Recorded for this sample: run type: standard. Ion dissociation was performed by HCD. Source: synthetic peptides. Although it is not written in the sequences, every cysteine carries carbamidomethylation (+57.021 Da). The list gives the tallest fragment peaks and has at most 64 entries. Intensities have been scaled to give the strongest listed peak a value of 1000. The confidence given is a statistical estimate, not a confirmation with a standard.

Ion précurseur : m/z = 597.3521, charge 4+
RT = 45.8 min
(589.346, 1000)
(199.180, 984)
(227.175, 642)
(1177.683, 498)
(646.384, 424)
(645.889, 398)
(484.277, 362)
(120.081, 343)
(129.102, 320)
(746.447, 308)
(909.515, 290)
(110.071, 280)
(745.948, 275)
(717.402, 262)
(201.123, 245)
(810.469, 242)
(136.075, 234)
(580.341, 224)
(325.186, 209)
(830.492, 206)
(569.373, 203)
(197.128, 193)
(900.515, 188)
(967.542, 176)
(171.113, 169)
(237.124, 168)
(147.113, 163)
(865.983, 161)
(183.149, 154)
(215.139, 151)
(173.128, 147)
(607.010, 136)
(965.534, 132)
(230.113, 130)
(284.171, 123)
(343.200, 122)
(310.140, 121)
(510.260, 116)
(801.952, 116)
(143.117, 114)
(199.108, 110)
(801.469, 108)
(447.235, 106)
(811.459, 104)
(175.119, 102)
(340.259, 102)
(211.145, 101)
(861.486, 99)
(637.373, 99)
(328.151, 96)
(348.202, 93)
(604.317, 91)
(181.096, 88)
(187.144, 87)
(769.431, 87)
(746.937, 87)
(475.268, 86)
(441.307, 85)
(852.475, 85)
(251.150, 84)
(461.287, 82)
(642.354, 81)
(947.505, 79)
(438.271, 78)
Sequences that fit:
#1 LLLTQPTESIIPIHLAAKYHK | 0.99
PTMs: none
Calculated monoisotopic mass: 2385.3784 Da
Precursor mass error: +0.4 ppm
Share of listed intensity explained: 80%
Precursor neutral mass: 2385.379 Da
Ion assignments: 147.113 y_1 | 284.171 y_2 | 447.235 y_3 | 717.402 y_6 | 830.492 y_7 | 967.542 y_8 | 484.277 y_8++ | 1177.683 y_10 | 589.346 y_10++ | 645.889 y_11++ | 745.948 y_13++ | 810.469 y_14++ | 909.515 y_16++ | 227.175 b_2 | 340.259 b_3 | 441.307 b_4 | 569.373 b_5 | 129.102 y_1-H2O | 637.373 y_11-NH3++ | 801.469 y_14-H2O++ | 801.952 y_14-NH3++ | 852.475 y_15-NH3++ | 900.515 y_16-H2O++ | 965.534 b_9-H2O | 199.180 a_2 | 171.113 int PT-CO | 173.128 int SI-CO | 181.096 int PT-H2O | 183.149 int IP-CO | 187.144 int LT-CO | 197.128 int LT-H2O | 199.108 int PT | 201.123 int SI | 211.145 int IP | 215.139 int LT | 230.113 int TQ | 251.150 int IH | 310.140 int PTE-H2O | 325.186 int LTQ-H2O | 328.151 int PTE | 343.200 int LTQ | 348.202 int PIH | 461.287 int IPIH | 110.071 imm. H | 136.075 imm. Y | 746.447 y_13++ 13C